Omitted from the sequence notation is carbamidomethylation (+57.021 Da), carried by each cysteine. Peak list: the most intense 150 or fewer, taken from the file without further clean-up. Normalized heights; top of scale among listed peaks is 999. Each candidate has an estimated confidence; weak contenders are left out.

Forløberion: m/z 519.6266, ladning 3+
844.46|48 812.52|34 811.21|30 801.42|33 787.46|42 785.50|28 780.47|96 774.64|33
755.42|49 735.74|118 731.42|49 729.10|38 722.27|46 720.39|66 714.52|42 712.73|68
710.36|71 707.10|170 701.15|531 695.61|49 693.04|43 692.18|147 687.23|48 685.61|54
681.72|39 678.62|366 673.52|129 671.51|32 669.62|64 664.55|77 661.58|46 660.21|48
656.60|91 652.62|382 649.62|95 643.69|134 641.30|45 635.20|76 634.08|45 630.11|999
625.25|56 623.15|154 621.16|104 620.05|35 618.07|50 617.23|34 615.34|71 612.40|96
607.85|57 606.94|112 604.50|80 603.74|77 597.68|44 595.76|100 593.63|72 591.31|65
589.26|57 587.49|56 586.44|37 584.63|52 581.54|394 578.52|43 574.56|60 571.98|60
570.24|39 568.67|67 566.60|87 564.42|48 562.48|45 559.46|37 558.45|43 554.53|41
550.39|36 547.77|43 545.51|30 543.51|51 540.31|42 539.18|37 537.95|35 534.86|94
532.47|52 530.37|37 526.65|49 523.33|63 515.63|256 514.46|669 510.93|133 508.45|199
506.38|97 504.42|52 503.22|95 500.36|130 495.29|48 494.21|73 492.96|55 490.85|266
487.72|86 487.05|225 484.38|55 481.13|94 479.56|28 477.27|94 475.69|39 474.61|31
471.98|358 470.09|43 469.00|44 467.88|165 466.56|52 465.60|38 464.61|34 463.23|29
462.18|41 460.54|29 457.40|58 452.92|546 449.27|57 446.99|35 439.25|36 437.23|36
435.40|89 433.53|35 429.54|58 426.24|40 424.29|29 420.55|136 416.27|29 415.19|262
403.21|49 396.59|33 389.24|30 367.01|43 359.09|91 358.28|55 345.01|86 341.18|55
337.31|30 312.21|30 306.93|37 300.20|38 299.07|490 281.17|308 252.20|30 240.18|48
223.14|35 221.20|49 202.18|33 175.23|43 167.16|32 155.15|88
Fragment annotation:
202.18  b3
281.17  b4-18
299.07  b4
420.55  y12(3+)
452.92  y13(3+)
471.98  y14(3+)
490.85  y15(3+)
581.54  y11(2+)
612.40  y6
621.16  b7 or y12-18(2+)
630.11  y12(2+)
678.62  y13(2+)
692.18  b15(2+)
707.10  y14(2+)
735.74  y15(2+)
780.47  y8
Call: SGGPPPKRPAPSGPVR
Estimated confidence: 99%
PTMs: none
Formula: C68H113N23O19
Precursor mass error: -0.2 ppm
Bond coverage: 8 of 15
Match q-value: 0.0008
From protein: RNA-binding motif protein, X chromosome isoform X1 (RBMX, A0A6J0UZ77)
Position in protein: 145-160
Measured neutral mass: 1555.858 Da

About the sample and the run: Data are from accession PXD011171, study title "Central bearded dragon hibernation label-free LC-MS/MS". The biological material was derived from Pogona vitticeps. Protein cleavage by trypsin. Instrument: Orbitrap Fusion Lumos. Fragment tolerance: 0.5 m/z.